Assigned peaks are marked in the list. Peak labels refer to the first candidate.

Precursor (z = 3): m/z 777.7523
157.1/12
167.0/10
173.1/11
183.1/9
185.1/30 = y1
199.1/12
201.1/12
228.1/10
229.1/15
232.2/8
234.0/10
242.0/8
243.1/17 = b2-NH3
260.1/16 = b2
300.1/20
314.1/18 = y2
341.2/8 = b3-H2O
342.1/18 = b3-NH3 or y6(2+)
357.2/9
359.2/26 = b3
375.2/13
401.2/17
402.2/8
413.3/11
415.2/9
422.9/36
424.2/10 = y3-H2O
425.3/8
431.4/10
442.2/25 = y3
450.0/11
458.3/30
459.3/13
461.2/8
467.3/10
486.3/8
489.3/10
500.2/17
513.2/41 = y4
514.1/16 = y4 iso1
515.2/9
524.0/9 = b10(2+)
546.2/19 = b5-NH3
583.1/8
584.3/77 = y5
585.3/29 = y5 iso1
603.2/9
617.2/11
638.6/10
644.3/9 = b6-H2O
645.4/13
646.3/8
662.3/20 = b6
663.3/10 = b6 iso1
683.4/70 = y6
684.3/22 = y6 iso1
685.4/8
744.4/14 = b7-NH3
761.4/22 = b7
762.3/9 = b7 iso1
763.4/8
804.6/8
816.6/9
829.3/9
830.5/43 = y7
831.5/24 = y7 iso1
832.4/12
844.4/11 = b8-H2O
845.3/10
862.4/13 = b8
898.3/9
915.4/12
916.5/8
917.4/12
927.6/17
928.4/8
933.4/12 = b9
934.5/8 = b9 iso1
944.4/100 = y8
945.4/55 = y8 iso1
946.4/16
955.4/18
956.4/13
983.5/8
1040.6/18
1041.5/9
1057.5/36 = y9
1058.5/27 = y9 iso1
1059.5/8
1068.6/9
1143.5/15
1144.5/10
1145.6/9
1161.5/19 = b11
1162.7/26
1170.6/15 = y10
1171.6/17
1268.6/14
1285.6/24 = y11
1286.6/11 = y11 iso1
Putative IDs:
- QMVFGVVTAIDLLNFVAAQER(+10.01): 99%
Mods: a heavy SILAC label on R21
Elemental formula: C99[13C]6H169N23[15N]4O30S
Theoretical neutral mass: 2330.2332 Da
Mass error: +0.8 ppm
Explained intensity: 55%
Cleavages seen: 17 of 20
Taxon: Homo sapiens

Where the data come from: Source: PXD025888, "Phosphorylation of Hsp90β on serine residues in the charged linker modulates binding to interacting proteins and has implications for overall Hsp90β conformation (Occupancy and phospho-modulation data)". Sample organism: Homo sapiens. What were the spectra measured on? Orbitrap Fusion. Expect fragment mass errors of up to 0.5 m/z.